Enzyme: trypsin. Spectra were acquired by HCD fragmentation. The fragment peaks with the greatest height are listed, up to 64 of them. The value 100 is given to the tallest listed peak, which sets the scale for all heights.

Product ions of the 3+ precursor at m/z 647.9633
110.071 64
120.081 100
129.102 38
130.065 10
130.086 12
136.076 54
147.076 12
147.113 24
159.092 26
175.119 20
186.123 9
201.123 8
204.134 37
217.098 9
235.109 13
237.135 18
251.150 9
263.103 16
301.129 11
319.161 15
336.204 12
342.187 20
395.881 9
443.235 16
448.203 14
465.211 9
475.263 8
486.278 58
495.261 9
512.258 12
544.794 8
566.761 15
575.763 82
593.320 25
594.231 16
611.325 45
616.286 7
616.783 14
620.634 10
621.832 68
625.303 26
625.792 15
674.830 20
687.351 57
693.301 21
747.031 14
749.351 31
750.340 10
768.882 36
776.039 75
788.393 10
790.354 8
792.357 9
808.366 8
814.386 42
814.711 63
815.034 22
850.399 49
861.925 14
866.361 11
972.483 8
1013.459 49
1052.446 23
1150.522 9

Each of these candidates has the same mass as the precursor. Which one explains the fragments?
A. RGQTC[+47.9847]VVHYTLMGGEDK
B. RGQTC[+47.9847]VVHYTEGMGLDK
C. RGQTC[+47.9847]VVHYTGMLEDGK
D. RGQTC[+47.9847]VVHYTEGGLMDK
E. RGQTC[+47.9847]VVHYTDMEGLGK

Choose C, RGQTC[+47.9847]VVHYTGMLEDGK.

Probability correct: 90%
Peak assignments:
  110.071 imm(H)
  129.102 y1-H2O
  130.086 y1-NH3
  136.076 imm(Y)
  147.113 y1
  186.123 y2-H2O
  204.134 y2
  237.135 internal VH
  301.129 internal HY
  319.161 y3
  336.204 internal VVH
  342.187 b3
  443.235 b4
  448.203 y4
  465.211 b8^2
  566.761 y10-H2O^2
  575.763 y10^2
  594.231 b5
  616.286 y11-H2O^2
  616.783 b11-H2O^2
  625.303 y11^2
  625.792 b11^2
  674.830 y12^2
  693.301 b6
  749.351 y7
  750.340 y13^2
  792.357 b7
  850.399 y8
  1013.459 y9
  1150.522 y10